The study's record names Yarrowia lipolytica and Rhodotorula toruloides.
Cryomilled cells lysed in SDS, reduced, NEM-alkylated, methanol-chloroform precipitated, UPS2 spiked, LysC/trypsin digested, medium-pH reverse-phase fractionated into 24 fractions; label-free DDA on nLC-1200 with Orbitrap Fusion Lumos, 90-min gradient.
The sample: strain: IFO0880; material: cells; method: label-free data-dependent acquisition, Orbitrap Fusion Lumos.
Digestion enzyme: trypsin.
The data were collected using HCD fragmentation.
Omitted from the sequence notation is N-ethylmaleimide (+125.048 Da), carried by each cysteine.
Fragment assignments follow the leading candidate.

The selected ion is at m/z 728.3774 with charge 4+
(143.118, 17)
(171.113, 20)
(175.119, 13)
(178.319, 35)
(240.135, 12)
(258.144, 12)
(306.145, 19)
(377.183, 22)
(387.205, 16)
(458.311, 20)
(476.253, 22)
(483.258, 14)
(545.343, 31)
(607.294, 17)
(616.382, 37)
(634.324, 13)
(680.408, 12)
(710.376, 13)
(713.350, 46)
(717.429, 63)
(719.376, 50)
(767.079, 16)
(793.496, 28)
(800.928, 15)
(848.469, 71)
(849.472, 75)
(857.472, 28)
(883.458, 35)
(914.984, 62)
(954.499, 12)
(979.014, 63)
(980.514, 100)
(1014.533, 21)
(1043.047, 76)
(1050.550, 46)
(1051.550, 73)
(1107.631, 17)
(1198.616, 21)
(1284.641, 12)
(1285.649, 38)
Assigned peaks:
| m/z | ion |
|---|---|
| 483.258 | y4+ |
| 713.350 | y6+ +TE |
| 883.458 | y8+ +GL |
| 954.499 | y9+ +A |
| 680.408 | b6+ |
| 793.496 | b7+ +I |
| 1107.631 | b9+ +WQ |
| 800.928 | b14++ |
| 857.472 | b15++ +L |
| 914.984 | b16++ +D |
| 979.014 | b17++ +Q |
| 1014.533 | b18++ +A |
| 1043.047 | b19++ +G |
| 767.079 | b21+++ +LT |
| 848.469 | b15-H2O++ |
ID: VRVPEVIWQPHMAGLDQAGLTEVVEH (probable, 90%)
PTMs: none
Calculated mass: 2909.4858 Da
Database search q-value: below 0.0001
Cleavage: one end was not made by the enzyme